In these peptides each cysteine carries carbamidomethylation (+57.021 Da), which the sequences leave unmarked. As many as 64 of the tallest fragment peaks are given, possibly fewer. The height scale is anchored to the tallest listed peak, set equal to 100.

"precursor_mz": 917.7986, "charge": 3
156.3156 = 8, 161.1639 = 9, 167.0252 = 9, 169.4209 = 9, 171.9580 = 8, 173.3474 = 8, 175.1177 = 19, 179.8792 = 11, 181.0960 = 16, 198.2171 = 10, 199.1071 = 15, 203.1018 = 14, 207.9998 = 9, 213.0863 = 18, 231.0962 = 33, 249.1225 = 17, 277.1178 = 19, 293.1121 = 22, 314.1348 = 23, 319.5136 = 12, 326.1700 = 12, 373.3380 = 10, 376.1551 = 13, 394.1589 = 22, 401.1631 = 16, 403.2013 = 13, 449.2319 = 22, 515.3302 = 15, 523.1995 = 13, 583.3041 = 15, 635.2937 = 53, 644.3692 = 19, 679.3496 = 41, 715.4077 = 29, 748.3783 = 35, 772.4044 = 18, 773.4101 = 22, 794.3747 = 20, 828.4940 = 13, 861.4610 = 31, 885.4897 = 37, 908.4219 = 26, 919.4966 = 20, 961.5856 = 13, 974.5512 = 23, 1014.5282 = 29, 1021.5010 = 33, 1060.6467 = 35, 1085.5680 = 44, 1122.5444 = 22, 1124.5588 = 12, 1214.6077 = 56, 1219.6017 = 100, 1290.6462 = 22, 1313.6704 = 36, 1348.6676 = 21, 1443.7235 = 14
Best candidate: EFVGYGIKPDIEIAPTLNDYLNNR (confidence 90%)
Elemental formula: C125H191N31O39
Calculated monoisotopic mass: 2750.3915 Da
Share of listed intensity explained: 30%
Cleavages seen: 11 of 23
Protein match: Peptidase family S41-like protein (Fjoh_2226, A5FHR8)
Protein positions: 416-439
Measured neutral mass: 2750.374 Da
Peaks accounted for: 1219.60 (y10) | 679.35 (y5) | 1021.50 (y8) | 908.42 (y7) | 1290.65 (y11) | 1122.54 (y9) | 1348.67 (b12) | 794.37 (y6) | 175.12 (y1) | 277.12 (b2) | 249.12 (a2) | 1443.72 (b13-H2O) | 403.20 (y3) | 326.17 (internal PDI)

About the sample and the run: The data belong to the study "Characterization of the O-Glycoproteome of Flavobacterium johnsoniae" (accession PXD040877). The sample derives from Flavobacterium johnsoniae UW101. Experimental condition: strain: UW101; material: soluble fraction; extract: SDS-PAGE gel bands, trypsin digest. Digestion was done with trypsin. Note that the instrument was Orbitrap Fusion Lumos.